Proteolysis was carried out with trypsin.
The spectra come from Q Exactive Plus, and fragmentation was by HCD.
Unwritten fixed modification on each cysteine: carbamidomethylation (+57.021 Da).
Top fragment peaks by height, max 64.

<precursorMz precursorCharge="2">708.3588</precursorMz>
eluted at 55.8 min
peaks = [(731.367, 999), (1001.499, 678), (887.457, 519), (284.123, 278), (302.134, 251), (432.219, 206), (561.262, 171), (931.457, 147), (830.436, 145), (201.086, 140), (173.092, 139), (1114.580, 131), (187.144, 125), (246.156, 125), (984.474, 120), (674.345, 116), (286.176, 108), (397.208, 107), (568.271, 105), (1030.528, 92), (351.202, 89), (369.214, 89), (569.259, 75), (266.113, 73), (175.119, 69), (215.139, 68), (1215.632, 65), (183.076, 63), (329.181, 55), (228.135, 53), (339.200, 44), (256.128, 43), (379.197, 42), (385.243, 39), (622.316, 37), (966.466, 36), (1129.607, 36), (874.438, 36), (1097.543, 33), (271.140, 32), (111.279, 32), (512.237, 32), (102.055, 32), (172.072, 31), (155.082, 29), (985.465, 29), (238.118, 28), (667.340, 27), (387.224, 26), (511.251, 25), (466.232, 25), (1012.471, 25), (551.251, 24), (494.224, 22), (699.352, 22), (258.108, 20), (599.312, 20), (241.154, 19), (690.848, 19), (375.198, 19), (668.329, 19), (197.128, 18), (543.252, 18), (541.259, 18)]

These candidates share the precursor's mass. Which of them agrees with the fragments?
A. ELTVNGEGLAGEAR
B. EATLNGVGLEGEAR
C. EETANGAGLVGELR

The answer is EATLNGVGLEGEAR, option B.

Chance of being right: 0.99
Ion assignments:
102.06	a1
172.07	internal-NG
173.09	a2
175.12	y1
183.08	b2-H2O
187.14	internal-TL-CO
197.13	internal-TL-H2O
201.09	b2
215.14	internal-TL
228.14	internal-LN
246.16	y2
258.11	internal-GEA
271.14	internal-NGV
284.12	b3-H2O
302.13	b3
329.18	internal-TLN
375.20	y3
397.21	b4-H2O
432.22	y4
511.25	b5-H2O
512.24	b5-NH3
543.25	y5-H2O
561.26	y5
568.27	b6-H2O
569.26	b6-NH3
599.31	y12-H2O^2
667.34	b7-H2O
668.33	b7-NH3
674.35	y6
699.35	precursor-H2O^2
731.37	y7
830.44	y8
887.46	y9
984.47	y10-NH3
1001.50	y10
1114.58	y11
1215.63	y12
Probably co-isolated: TAIVVGGTNIGEQR/2 at m/z 707.89, with b3 286.18, b4 385.24, y8 874.44, y9 931.46, y10 1030.53